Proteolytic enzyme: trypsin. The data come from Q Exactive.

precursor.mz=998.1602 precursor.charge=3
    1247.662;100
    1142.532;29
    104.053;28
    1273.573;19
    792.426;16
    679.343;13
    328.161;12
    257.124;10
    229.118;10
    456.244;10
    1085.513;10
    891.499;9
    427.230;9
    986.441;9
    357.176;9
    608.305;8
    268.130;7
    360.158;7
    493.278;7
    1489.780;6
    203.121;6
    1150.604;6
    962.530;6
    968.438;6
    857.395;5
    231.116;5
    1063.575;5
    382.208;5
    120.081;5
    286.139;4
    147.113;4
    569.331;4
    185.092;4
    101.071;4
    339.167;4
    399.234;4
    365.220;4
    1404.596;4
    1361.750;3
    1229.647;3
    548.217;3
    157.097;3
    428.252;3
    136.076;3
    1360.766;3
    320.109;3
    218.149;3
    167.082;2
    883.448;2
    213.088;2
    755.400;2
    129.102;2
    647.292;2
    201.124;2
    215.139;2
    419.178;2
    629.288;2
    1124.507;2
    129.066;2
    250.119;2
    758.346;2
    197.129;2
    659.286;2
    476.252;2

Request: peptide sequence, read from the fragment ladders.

For precursor m/z 998.1602 and charge 3+: neutral mass 2991.459 Da.

y series read C-terminus first; origin at water plus a proton (19.018):
y1 147.113: +128.095 = K
y2 218.149: +71.036 = A
y3 365.220: +147.071 = F
y4 493.278: +128.058 = Q
y5 608.305: +115.027 = D
y6 679.343: +71.038 = A
y7 792.426: +113.083 = L/I
y8 891.499: +99.073 = V
y9 962.530: +71.031 = A
y10 1063.575: +101.045 = T
y11 1150.604: +87.029 = S
y12 1247.662: +97.058 = P
y13 1360.766: +113.104 = L/I
End of the y ladder to MH+: 1631.70 = an unread stretch

The b-ion series, read from the N-terminus, with a start of 1.007 (one proton):
b? 129.066: +128.059 = a gap that fits Q, or A + G (order open)
b? 257.124: +128.058 = Q
b? 328.161: +71.037 = A
b? 427.230: +99.069 = V
b? 629.288: +202.058 = a gap that fits A + M, or C + V, or D + S (order open)
b? 857.395: +228.107 = a gap that fits D + L/I, or E + V, or M + P (order open)
b? 986.441: +129.046 = E
b? 1085.513: +99.072 = V
b? 1142.532: +57.019 = G
b? 1273.573: +131.041 = M
b? 1404.596: +131.023 = M

b 1404.596 plus y 1360.766 differs from the neutral mass plus two protons by 228.11 = a gap that fits D + L/I, or E + V, or M + P (order open)

So far the sequence reads {128.059}QAV{202.058}{228.107}EVGMM{228.11}LPSTAVLADQFAK, with masses in place of the unread parts. L is written for L/I.

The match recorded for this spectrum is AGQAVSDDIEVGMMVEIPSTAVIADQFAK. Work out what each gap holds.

The gap of 128.059 is AG, calculated 128.059.
The gap of 202.058 is SD, calculated 202.059.
The gap of 228.107 is DI, calculated 228.111.
The gap of 228.11 is VE, calculated 228.111.
The whole peptide comes to 2991.457 Da, against 2991.459 measured.

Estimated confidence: firm
Identified fragments:
mz,ion
147.11,y1
218.15,y2
365.22,y3
493.28,y4
608.31,y5
679.34,y6
792.43,y7
891.50,y8
962.53,y9
1063.58,y10
1150.60,y11
1247.66,y12
1360.77,y13
1489.78,y14
129.07,b2
257.12,b3
328.16,b4
427.23,b5
629.29,b7
857.40,b9
986.44,b10
1085.51,b11
1142.53,b12
1273.57,b13
1404.60,b14
129.10,y1-18
201.12,y2-17
476.25,y4-17
1229.65,y12-18
968.44,b10-18
1124.51,b12-18
101.07,a2
399.23,a5
157.10,internal-VG
167.08,internal-PS-18
185.09,internal-PS
203.12,internal-MV-28
229.12,internal-DI
231.12,internal-MV
268.13,internal-EVG-18
286.14,internal-EVG
320.11,internal-GMM
357.18,internal-PSTA
360.16,internal-MVE
419.18,internal-VGMM
456.24,internal-PSTAV
569.33,internal-PSTAVI
104.05,imm. M
120.08,imm. F